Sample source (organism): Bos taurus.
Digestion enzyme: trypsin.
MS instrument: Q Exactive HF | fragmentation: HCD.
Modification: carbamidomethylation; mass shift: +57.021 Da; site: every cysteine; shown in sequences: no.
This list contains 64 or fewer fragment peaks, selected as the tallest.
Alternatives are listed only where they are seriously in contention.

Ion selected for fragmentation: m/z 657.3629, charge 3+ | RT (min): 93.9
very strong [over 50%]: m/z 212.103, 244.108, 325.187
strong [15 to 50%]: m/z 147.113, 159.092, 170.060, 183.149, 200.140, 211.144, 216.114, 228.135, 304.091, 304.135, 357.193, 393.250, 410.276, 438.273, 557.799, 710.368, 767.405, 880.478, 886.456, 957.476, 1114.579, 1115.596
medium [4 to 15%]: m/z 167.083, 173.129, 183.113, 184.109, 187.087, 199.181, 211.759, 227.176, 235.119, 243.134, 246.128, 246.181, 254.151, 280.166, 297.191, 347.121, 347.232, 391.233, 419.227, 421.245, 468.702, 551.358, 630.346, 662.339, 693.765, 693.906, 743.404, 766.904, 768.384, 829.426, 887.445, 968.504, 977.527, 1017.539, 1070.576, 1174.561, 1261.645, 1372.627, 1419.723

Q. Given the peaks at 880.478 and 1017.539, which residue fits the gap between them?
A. The interval measures 137.061 and matches histidine (H), residue mass 137.059.

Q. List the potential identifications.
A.
#1 IPNILSAFPHLQEYTVK, confident

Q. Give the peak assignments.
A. b3 325.187, y9 1114.579, y7 880.478, y6 767.405, b4 438.273, y1 147.113, y9^2 557.799, y12^2 710.368, a4 410.276, a2 183.149, b2 211.144, y13^2 766.904, y2 246.181, a3 297.191, y12 1419.723, y10 1261.645, b4-NH3 421.245, y8 1017.539, LSAF internal 419.227, y3 347.232, b5 551.358

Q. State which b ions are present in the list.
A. b2, b3, b4 and b5.

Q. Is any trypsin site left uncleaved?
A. It has none.

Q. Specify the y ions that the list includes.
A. y1, y2, y3, y6, y7, y8, y9, y10, y12 and y13.

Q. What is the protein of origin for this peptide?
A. Glutathione S-transferase A4 (GSTA4, Q5E9G0), residues 171 to 187.